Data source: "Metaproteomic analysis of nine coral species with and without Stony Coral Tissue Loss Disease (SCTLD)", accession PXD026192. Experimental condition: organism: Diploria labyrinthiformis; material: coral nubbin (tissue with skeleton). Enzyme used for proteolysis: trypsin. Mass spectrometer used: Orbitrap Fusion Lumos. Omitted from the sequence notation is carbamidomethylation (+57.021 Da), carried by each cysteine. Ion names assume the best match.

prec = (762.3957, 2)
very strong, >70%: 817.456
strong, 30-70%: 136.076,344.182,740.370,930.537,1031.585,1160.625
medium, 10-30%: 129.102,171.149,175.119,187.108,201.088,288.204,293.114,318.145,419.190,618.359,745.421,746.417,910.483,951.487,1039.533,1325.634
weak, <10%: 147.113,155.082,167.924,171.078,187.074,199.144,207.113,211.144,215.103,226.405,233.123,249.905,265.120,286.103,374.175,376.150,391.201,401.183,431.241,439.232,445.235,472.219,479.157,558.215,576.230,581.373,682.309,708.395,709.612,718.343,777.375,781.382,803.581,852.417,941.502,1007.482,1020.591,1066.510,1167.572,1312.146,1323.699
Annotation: 175.119 = y1 +R | 288.204 = y2 +I | 618.359 = y5 +TQT | 746.417 = y6 +Q | 817.456 = y7 +A | 930.537 = y8 +I | 1031.585 = y9 +T | 1160.625 = y10 +E | 1323.699 = y11 +Y | 201.088 = b2 +EA | 1007.482 = b9 | 576.230 = b5-H2O | 265.120 = int. YE-CO | 293.114 = int. YE | 344.182 = int. ETI | 136.076 = immonium Y
Plausible peptides:
1. EAYETIAQTQTIR | very strong, 99%
Calculated monoisotopic mass: 1522.7627 Da; Precursor error: +9.3 ppm; Matched intensity: 51%; Bond coverage: 10 of 12; Precursor neutral mass: 1522.777 Da; Stretches of unproven order: E1-A2, Q10-T11